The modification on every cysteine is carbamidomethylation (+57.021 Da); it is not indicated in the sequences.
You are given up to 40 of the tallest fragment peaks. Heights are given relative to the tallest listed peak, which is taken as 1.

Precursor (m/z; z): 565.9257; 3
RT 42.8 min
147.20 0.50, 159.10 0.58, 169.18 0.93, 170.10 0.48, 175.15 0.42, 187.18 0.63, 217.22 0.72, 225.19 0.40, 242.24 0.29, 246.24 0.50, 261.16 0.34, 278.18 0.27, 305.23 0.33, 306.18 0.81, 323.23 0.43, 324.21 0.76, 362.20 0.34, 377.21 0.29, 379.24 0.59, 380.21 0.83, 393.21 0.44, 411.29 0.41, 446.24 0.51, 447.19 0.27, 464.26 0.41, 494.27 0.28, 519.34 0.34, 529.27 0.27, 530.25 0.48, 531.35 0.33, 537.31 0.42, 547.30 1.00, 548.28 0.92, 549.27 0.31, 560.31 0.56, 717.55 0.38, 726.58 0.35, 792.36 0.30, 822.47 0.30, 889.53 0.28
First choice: IMEEEDKEWEMVK
How sure: 0.90
Alternatives: none found
Modified residues: none; Molecular formula: C73H114N16O26S2; Calculated mass: 1694.7532 Da; Precursor error: +1.2 ppm; Bonds covered: 5 of 12; Protein: Uncharacterized protein (TB927.1.4230, Q4GYF5); Position in protein: 231-243; Protein's organism: Trypanosoma brucei
Peak annotations:
147.20 0.50 [y1+], 159.10 0.58 [imm. W], 169.18 0.93 [unknown], 170.10 0.48 [unknown], 175.15 0.42 [unknown], 187.18 0.63 [unknown], 217.22 0.72 [a2+], 225.19 0.40 [unknown], 242.24 0.29 [unknown], 246.24 0.50 [y2+], 261.16 0.34 [unknown], 278.18 0.27 [unknown], 305.23 0.33 [unknown], 306.18 0.81 [unknown], 323.23 0.43 [unknown], 324.21 0.76 [unknown], 362.20 0.34 [unknown], 377.21 0.29 [y3+], 379.24 0.59 [unknown], 380.21 0.83 [unknown], 393.21 0.44 [unknown], 411.29 0.41 [y6++], 446.24 0.51 [unknown], 447.19 0.27 [unknown], 464.26 0.41 [unknown], 494.27 0.28 [unknown], 519.34 0.34 [unknown], 529.27 0.27 [unknown], 530.25 0.48 [unknown], 531.35 0.33 [unknown], 537.31 0.42 [unknown], 547.30 1.00 [unknown], 548.28 0.92 [unknown], 549.27 0.31 [unknown], 560.31 0.56 [parent-H2O+++], 717.55 0.38 [unknown], 726.58 0.35 [y11++], 792.36 0.30 [unknown], 822.47 0.30 [unknown], 889.53 0.28 [unknown]

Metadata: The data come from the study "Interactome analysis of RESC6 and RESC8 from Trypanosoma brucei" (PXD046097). Species sampled: Trypanosoma brucei. Recorded for this sample: strain: procyclic form 29-13; material: mitochondrial extract; extract: streptavidin pulldown of biotinylated proteins; genotype: RESC6-TurboID, RESC14 RNAi. Peptides were produced with trypsin as the protease. Instrument: Orbitrap Fusion Lumos (fragmentation by HCD). The fragment scans are low resolution (about ±0.5 m/z).